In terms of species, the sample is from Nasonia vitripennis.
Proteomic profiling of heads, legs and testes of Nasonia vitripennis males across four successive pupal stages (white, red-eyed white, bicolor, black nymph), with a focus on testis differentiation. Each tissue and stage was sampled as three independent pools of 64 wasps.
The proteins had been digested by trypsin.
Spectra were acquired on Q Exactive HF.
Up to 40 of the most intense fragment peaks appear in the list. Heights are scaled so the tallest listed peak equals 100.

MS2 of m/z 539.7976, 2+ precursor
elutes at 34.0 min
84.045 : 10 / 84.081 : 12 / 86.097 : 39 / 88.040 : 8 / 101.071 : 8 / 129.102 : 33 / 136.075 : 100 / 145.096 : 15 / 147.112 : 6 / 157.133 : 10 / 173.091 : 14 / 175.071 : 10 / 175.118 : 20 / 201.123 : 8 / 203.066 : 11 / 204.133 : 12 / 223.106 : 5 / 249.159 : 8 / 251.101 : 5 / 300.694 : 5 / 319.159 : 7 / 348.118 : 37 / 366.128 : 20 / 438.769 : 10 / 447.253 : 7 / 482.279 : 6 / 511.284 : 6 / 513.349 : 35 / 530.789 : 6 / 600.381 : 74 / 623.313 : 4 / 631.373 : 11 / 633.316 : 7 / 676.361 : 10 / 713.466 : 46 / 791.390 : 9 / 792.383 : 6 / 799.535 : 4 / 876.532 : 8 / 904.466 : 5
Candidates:
#1 DSYLSPIKR	almost certain, 99%
Modifications: none; Molecular formula: C48H79N13O15; Backbone bonds with an ion: 6 of 8; Neutral mass: 1077.581 Da
Assigned peaks: 175.118 is y(1); 513.349 is y(4); 600.381 is y(5); 300.694 is y(5)++; 713.466 is y(6); 876.532 is y(7); 438.769 is y(7)++; 482.279 is y(8)++; 203.066 is b(2); 366.128 is b(3); 904.466 is b(8); 348.118 is b(3)-H2O; 88.040 is a(1); 175.071 is a(2); 530.789 is precursor-H2O++; 201.123 is int LS; 223.106 is int SY-CO; 251.101 is int SY; 84.081 is Imm-K-NH3; 86.097 is Imm-L/I; 136.075 is Imm-Y